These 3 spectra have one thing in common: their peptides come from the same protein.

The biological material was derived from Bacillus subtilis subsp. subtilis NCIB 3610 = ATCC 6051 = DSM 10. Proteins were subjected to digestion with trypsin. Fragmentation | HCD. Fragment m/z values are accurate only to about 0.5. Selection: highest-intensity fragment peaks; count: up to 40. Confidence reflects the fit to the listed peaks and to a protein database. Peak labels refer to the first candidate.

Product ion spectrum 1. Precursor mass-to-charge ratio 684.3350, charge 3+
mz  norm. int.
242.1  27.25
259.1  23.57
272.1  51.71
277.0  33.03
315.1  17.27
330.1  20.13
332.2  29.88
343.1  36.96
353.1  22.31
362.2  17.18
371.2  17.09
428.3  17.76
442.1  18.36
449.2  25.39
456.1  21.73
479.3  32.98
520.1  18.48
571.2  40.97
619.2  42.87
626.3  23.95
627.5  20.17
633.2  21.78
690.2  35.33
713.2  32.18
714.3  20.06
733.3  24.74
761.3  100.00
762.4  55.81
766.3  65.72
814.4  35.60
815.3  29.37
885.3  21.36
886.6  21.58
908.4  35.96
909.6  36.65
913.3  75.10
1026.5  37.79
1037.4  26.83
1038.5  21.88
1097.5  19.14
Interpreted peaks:
  761.3 b7
  766.3 y14(2+)
  762.4 b7 isotope
  619.2 b11(2+)
  908.4 b8
  814.4 y7
  690.2 b6
  479.3 y4
  713.2 y6 or b13(2+)
  332.2 y3
  1037.4 b9
  733.3 a7
  626.3 y5
  1038.5 b9 isotope
  633.2 b5
  885.3 y8
  520.1 b4
  315.1 y3-17
Leading candidate: RFESIGAFEEATSFFNAK (confidence 0.99)

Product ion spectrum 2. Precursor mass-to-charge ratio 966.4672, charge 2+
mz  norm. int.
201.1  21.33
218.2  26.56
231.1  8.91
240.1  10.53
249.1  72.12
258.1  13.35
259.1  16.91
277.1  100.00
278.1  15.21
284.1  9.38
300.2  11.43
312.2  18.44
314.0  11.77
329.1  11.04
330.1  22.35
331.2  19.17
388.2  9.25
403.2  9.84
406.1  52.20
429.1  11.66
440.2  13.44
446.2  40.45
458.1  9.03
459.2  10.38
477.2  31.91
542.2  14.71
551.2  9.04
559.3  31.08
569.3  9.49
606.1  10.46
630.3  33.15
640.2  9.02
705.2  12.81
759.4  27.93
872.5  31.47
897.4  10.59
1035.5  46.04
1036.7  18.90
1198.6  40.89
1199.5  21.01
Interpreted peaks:
  277.1 b2
  249.1 a2
  406.1 b3
  1035.5 y9
  1198.6 y10
  446.2 y4
  630.3 y6
  477.2 b4
  872.5 y8
  559.3 y5
  759.4 y7
  218.2 y2
  201.1 y2-17
  1199.5 y10 isotope
  331.2 y3
  1036.7 y9 isotope
  259.1 b2-18
  542.2 y5-17
  429.1 y4-17
  897.4 b7
  606.1 b5
  459.2 b4-18
  388.2 b3-18
Leading candidate: FEEAEQYYLEAIDIAK (confidence 0.99)

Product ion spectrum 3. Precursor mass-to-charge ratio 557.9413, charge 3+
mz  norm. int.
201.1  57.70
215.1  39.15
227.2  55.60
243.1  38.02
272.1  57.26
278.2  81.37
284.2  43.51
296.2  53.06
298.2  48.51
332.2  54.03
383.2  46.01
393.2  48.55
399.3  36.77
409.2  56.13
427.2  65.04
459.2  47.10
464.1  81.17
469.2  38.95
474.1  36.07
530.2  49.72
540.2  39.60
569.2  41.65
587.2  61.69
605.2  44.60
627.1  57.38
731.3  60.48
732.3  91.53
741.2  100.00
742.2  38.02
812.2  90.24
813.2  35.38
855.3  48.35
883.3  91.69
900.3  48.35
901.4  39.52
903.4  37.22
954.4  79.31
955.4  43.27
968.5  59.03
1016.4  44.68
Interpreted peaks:
  741.2 y6
  883.3 y8
  812.2 y7
  278.2 y2
  464.1 y4
  954.4 y9
  627.1 y5
  393.2 y3
  605.2 b6 or b12(2+)
  955.4 y9 isotope
  742.2 y6 isotope
  474.1 b5
  813.2 y7 isotope
Leading candidate: LATSTMIAAANYADMK (confidence 0.99)

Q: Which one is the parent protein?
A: Regulatory protein RapK (rapK, O34930).

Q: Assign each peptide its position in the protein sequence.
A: LATSTMIAAANYADMK (174-189), FEEAEQYYLEAIDIAK (191-206), RFESIGAFEEATSFFNAK (340-357).

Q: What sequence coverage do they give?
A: 13% of the protein: 50 of 371 residues.